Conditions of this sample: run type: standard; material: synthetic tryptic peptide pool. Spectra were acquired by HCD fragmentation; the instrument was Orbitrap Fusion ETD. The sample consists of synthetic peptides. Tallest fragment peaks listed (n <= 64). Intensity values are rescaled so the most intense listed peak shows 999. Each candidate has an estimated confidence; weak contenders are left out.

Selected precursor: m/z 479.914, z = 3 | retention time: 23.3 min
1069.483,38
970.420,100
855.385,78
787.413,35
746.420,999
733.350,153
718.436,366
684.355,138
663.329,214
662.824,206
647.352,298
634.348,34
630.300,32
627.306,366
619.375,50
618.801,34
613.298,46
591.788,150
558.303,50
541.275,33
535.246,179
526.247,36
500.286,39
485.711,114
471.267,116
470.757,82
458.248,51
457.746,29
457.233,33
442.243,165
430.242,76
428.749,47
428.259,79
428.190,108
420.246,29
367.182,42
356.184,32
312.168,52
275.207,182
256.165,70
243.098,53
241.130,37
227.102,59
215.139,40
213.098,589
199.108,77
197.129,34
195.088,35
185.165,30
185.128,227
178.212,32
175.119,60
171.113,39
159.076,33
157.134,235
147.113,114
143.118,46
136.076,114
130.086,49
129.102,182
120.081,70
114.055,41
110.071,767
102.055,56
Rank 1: LAALVDHC(cam)QGPTR
Match confidence: 99%
Modifications: carbamidomethylation on C8
Chemical formula: C60H100N20O19S
Cleavages seen: 9 of 12
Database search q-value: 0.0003
Observed mass: 1436.720 Da
Cleavage: one end was not made by the enzyme
Stretches of unproven order: H7-C8, G10-T12
Interpreted peaks:
1069.483,38 [y9]
970.420,100 [y8]
855.385,78 [y7]
787.413,35 [unknown]
746.420,999 [unknown]
733.350,153 [unknown]
718.436,366 [unknown]
684.355,138 [unknown]
663.329,214 [y12++ isotope]
662.824,206 [y12++]
647.352,298 [unknown]
634.348,34 [unknown]
630.300,32 [unknown]
627.306,366 [y11++]
619.375,50 [unknown]
618.801,34 [unknown]
613.298,46 [unknown]
591.788,150 [y10++]
558.303,50 [y5]
541.275,33 [y5-NH3]
535.246,179 [y9++]
526.247,36 [unknown]
500.286,39 [unknown]
485.711,114 [y8++]
471.267,116 [unknown]
470.757,82 [unknown]
458.248,51 [unknown]
457.746,29 [unknown]
457.233,33 [unknown]
442.243,165 [unknown]
430.242,76 [y4]
428.749,47 [unknown]
428.259,79 [unknown]
428.190,108 [unknown]
420.246,29 [unknown]
367.182,42 [unknown]
356.184,32 [unknown]
312.168,52 [unknown]
275.207,182 [unknown]
256.165,70 [b3]
243.098,53 [unknown]
241.130,37 [unknown]
227.102,59 [unknown]
215.139,40 [unknown]
213.098,589 [unknown]
199.108,77 [unknown]
197.129,34 [unknown]
195.088,35 [unknown]
185.165,30 [unknown]
185.128,227 [b2]
178.212,32 [unknown]
175.119,60 [y1]
171.113,39 [unknown]
159.076,33 [unknown]
157.134,235 [a2]
147.113,114 [unknown]
143.118,46 [unknown]
136.076,114 [unknown]
130.086,49 [unknown]
129.102,182 [unknown]
120.081,70 [unknown]
114.055,41 [unknown]
110.071,767 [imm H]
102.055,56 [unknown]